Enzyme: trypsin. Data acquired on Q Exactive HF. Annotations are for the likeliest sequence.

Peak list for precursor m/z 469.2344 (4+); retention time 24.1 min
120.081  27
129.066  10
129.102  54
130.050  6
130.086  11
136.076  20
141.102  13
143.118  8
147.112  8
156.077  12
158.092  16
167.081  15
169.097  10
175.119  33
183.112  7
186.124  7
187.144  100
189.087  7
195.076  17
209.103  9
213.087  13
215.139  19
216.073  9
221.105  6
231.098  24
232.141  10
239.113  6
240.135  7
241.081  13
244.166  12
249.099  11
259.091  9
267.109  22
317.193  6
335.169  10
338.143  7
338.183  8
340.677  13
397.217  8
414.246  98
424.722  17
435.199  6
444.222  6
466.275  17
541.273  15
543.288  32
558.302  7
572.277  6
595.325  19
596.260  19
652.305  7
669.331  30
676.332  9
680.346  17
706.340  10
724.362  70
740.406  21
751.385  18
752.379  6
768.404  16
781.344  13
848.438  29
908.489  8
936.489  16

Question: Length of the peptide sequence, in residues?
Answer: Residue count: 17.

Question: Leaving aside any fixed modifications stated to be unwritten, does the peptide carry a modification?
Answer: No modification to report.

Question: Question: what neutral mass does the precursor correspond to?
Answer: 1872.908 Da, obtained as 4 × (m/z − 1.00728).

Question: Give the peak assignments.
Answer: 414.25 [y4]; 175.12 [y1]; 543.29 [y5]; 669.33 [internal PARSEQ]; 848.44 [y8]; 231.10 [a2]; 751.39 [y7]; 680.35 [y6]; 424.72 [y8^2+]; 158.09 [y1-17]; 541.27 [internal PARSE]; 241.08 [b2-18]; 340.68 [y6^2+]; 781.34 [b7-18]; 259.09 [b2]; 397.22 [y4-17]; 652.31 [b6-18]; 240.14 [internal PAA]; 338.14 [internal AHE]; 435.20 [internal PAHE]; 317.19 [y3]; 444.22 [internal ARSE]

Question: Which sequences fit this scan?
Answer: EEPARSEQVPAHEPAAR
Confidence: 99%

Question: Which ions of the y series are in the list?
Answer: y1, y3, y4, y5, y6, y7 and y8.

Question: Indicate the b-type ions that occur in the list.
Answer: b2.

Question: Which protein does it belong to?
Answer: General transcriptional corepressor ssn6 (IFM53868_09068, A0ABQ1BAH7, Aspergillus udagawae), residues 803 to 819; it is shared, with other genes numbering 4.

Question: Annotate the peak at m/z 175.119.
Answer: For m/z 175.119, the assignment is y1: the last residue (R), charge 1+.